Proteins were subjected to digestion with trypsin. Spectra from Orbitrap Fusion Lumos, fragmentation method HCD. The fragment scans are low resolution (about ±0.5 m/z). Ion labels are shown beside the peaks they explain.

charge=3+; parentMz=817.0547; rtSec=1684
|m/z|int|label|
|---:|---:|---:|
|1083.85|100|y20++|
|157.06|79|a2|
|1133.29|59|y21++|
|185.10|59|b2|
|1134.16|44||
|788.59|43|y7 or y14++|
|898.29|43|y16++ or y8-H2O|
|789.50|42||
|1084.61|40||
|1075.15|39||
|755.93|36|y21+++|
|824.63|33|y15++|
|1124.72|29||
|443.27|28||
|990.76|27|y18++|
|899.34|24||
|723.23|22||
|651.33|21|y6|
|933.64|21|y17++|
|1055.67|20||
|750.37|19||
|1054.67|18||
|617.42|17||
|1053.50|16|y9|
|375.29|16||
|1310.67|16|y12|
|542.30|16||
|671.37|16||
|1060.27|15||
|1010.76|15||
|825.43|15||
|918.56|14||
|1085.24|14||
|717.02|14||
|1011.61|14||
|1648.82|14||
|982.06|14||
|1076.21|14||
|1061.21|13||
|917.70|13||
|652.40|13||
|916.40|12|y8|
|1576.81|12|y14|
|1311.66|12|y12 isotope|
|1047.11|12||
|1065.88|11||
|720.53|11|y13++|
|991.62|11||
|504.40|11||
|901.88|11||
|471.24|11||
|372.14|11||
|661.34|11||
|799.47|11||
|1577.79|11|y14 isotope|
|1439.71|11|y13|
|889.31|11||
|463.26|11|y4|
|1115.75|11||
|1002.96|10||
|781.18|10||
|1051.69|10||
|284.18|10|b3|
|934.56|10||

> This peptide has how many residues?
Peptide length = 23 residues.

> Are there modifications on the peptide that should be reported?
No modifications to list.

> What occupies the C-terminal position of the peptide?
Lysine, symbol K.

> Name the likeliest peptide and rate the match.
AIVGENAFAHESGIHQHGMMANK (confident)

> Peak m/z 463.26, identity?
m/z 463.26, ion y4, the last 4 residues (MANK), charge 1+.